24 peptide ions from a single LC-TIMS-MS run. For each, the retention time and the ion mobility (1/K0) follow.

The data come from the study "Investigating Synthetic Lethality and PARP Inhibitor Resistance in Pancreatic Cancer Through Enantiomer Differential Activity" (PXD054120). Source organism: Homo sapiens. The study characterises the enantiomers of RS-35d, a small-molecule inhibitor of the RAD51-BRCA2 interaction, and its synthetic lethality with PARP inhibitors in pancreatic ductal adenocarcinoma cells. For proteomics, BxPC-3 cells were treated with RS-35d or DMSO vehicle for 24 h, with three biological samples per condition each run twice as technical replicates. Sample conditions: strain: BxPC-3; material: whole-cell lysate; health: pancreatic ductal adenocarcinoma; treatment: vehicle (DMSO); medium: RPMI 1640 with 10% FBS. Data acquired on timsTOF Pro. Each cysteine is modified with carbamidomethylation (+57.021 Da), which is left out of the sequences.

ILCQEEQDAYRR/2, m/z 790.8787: 18.6 min, 1/K0 1.053
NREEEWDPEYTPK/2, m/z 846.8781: 24.5 min, 1/K0 1.059
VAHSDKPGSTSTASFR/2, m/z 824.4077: 13.0 min, 1/K0 1.055
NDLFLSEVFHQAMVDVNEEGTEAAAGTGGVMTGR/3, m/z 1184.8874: 58.6 min, 1/K0 1.091
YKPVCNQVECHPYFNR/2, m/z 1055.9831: 22.1 min, 1/K0 1.166
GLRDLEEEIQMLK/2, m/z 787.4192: 45.0 min, 1/K0 1.071
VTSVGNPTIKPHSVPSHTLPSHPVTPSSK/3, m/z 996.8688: 21.9 min, 1/K0 1.091
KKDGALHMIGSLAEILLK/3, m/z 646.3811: 48.1 min, 1/K0 0.874
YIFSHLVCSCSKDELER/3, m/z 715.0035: 31.5 min, 1/K0 0.966
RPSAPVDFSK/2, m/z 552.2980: 18.7 min, 1/K0 0.868
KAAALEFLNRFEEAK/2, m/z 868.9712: 36.6 min, 1/K0 1.151
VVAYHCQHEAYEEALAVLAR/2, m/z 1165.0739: 37.0 min, 1/K0 1.273
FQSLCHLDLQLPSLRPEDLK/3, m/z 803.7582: 44.5 min, 1/K0 0.952
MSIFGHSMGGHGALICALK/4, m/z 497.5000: 37.1 min, 1/K0 0.877
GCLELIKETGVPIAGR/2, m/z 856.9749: 36.2 min, 1/K0 1.122
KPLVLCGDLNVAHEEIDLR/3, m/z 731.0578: 37.0 min, 1/K0 1.002
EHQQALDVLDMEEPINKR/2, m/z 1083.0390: 33.3 min, 1/K0 1.263
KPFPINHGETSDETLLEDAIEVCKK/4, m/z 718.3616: 36.2 min, 1/K0 0.974
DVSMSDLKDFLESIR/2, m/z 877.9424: 54.9 min, 1/K0 1.168
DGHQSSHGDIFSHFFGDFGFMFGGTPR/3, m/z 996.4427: 56.0 min, 1/K0 1.030
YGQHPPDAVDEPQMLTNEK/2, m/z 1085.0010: 27.6 min, 1/K0 1.173
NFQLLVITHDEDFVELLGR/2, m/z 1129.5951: 58.8 min, 1/K0 1.292
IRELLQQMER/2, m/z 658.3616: 26.3 min, 1/K0 0.957
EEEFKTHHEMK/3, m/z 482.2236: 7.9 min, 1/K0 0.764